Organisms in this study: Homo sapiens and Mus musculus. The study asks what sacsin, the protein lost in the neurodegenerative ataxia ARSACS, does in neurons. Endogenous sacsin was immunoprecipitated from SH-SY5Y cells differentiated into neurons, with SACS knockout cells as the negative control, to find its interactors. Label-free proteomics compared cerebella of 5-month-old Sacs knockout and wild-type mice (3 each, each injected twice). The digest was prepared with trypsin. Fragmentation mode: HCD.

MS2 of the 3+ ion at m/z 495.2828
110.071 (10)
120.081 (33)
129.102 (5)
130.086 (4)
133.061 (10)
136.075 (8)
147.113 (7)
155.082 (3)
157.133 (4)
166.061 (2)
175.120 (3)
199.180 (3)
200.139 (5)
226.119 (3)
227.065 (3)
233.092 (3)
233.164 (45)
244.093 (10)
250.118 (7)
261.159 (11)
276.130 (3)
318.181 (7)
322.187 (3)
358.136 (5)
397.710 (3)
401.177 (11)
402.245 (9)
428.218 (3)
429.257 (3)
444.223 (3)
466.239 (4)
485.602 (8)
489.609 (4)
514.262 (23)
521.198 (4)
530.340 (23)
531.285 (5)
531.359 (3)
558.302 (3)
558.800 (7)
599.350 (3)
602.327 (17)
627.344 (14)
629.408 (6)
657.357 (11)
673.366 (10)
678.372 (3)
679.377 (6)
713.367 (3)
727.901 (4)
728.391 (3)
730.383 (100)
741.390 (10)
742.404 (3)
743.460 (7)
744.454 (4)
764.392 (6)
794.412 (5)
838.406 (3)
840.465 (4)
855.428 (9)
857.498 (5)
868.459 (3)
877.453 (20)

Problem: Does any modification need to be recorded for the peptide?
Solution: No modification to report.

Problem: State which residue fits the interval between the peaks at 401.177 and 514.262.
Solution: Peak-to-peak difference 113.085; matches leucine or isoleucine (L/I), residue mass 113.084.

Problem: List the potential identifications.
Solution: REDLLNNVARVGK (prob. 99%)

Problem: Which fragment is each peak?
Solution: 147.113 y(1), 530.340 y(5), 629.408 y(6), 743.460 y(7), 857.498 y(8), 429.257 y(8)++, 401.177 b(3), 514.262 b(4), 627.344 b(5), 741.390 b(6), 855.428 b(7), 428.218 b(7)++, 129.102 y(1)-H2O, 130.086 y(1)-NH3, 840.465 y(8)-NH3, 838.406 b(7)-NH3, 599.350 a(5), 489.609 precursor-NH3+++
Further peaks fit a co-eluting peptide: LFGAAEVQR (2+), giving 175.120 y(1), 261.159 b(2), 318.181 b(3), 402.245 y(3), 531.285 y(4), 602.327 y(5), 673.366 y(6), 730.383 y(7), 877.453 y(8)